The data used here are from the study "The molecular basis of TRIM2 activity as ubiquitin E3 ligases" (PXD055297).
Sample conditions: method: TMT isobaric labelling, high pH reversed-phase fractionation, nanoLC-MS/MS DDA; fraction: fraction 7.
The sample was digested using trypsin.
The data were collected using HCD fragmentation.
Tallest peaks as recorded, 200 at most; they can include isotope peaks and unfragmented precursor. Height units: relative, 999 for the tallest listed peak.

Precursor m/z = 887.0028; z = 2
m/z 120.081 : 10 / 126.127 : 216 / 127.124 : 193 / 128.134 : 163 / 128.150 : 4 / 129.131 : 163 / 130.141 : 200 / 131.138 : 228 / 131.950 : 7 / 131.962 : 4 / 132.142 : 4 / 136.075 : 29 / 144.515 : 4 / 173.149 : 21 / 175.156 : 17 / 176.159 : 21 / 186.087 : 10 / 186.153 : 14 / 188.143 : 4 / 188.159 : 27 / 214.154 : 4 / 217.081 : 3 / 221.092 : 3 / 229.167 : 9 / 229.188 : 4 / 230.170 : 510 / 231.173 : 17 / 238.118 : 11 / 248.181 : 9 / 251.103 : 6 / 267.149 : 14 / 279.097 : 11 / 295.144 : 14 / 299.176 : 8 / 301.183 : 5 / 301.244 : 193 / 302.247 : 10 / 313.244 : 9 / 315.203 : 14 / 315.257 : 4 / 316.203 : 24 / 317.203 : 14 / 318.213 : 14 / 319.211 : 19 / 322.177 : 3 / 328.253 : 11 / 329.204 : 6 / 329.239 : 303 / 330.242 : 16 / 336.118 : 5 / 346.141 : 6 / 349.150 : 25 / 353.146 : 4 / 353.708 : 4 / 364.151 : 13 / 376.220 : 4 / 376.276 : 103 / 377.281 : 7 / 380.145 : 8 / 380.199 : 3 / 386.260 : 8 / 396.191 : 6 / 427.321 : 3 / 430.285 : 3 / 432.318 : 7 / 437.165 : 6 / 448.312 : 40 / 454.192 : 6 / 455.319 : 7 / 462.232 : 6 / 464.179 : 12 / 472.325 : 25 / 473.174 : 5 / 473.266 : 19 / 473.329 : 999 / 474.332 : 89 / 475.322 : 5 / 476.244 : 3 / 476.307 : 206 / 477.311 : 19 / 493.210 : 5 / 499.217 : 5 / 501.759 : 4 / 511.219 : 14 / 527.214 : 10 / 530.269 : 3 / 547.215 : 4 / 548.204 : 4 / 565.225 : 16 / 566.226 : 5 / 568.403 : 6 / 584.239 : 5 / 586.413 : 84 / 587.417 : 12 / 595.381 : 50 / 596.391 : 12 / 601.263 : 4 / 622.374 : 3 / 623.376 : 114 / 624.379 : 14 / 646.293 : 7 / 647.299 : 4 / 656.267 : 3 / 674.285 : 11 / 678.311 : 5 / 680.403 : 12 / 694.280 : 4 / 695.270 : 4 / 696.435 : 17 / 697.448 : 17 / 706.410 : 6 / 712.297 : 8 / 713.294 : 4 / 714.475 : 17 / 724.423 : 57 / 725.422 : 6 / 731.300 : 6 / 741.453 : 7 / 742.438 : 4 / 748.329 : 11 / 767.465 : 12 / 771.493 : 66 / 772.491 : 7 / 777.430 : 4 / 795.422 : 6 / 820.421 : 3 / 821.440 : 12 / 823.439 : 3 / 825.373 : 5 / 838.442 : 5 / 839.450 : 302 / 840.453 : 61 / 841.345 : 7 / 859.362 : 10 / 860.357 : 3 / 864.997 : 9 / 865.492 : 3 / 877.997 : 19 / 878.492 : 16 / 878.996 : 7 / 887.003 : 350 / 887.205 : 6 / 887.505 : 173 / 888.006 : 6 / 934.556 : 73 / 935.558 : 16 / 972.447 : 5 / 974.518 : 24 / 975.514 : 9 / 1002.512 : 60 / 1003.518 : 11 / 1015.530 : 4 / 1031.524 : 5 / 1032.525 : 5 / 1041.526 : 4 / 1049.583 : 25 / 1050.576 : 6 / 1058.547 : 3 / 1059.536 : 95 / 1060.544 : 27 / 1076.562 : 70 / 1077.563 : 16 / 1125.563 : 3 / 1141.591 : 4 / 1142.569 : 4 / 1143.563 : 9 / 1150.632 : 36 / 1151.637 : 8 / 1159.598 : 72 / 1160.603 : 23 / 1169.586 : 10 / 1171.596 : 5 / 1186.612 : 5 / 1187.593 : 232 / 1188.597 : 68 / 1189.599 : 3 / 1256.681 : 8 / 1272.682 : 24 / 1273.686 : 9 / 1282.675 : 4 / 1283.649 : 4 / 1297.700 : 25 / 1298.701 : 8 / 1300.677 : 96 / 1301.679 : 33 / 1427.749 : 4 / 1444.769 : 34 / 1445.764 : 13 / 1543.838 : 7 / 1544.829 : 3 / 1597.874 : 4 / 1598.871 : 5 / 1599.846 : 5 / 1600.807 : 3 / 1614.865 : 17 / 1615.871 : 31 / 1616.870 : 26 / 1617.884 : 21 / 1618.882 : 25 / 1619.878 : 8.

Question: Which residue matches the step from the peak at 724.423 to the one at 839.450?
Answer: The spacing comes out at 115.027. That corresponds to aspartate (D), residue mass 115.027.

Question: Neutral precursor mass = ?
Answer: First m/z − 1.00728, then × 2: 1771.991 Da.

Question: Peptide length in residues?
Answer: 11 residues long.

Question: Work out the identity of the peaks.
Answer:
  376.276 y1
  473.329 y2
  586.413 y3
  714.475 y4
  771.493 y5
  934.556 y6
  1049.583 y7
  1150.632 y8
  1297.700 y9
  1444.769 y10
  329.239 b1
  476.307 b2
  623.376 b3
  724.423 b4
  839.450 b5
  1002.512 b6
  1059.536 b7
  1187.593 b8
  1300.677 b9
  455.319 y2-H2O
  568.403 y3-H2O
  697.448 y4-NH3
  1427.749 y10-NH3
  706.410 b4-H2O
  821.440 b5-H2O
  1041.526 b7-H2O
  1169.586 b8-H2O
  1282.675 b9-H2O
  1283.649 b9-NH3
  301.244 a1
  448.312 a2
  595.381 a3
  974.518 a6
  1159.598 a8
  1272.682 a9
  877.997 precursor-H2O++
  887.003 precursor++
  186.087 internal-GQ
  217.081 internal-TD
  221.092 internal-YG
  251.103 internal-DY-CO
  267.149 internal-FF-CO
  279.097 internal-DY
  295.144 internal-FF
  336.118 internal-DYG
  346.141 internal-FTD-H2O
  349.150 internal-YGQ
  364.151 internal-FTD
  380.145 internal-TDY
  396.191 internal-FFT
  437.165 internal-TDYG
  462.232 internal-YGQI
  464.179 internal-DYGQ
  511.219 internal-FFTD
  527.214 internal-FTDY
  120.081 immonium F
  136.075 immonium Y
  230.170 intact tag
  126.127 tag reporter
  127.124 tag reporter
  128.134 tag reporter
  129.131 tag reporter
  130.141 tag reporter
  131.138 tag reporter
  132.142 tag reporter M+1
  231.173 intact tag M+1
  302.247 a1 M+1
  330.242 b1 M+1
  377.281 y1 M+1
  474.332 y2 M+1
  477.311 b2 M+1
  587.417 y3 M+1
  624.379 b3 M+1
  725.422 b4 M+1
  772.491 y5 M+1
  840.453 b5 M+1
  878.492 precursor-H2O++ M+1
  878.996 precursor-H2O++ M+2
  887.505 precursor++ M+1
  888.006 precursor++ M+2
  935.558 y6 M+1
  975.514 a6 M+1
  1003.518 b6 M+1
  1060.544 b7 M+1
  1151.637 y8 M+1
  1160.603 a8 M+1
  1188.597 b8 M+1
  1189.599 b8 M+2
  1273.686 a9 M+1
  1298.701 y9 M+1
  1301.679 b9 M+1
  1445.764 y10 M+1

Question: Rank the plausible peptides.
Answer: (+229.16)-VFFTDYGQIPK(+229.16)
Chance of being right: 0.99

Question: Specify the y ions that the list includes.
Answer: y1, y2, y3, y4, y5, y6, y7, y8, y9 and y10.

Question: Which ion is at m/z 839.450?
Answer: Assignment for m/z 839.450: b5, i.e. the first 5 residues (VFFTD), charge 1+.

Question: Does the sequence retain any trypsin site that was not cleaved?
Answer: Zero missed sites.

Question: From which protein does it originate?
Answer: Prolow-density lipoprotein receptor-related protein 1 (LRP1, Q07954, Homo sapiens), residues 337 to 347; number of other genes with the same peptide: 1.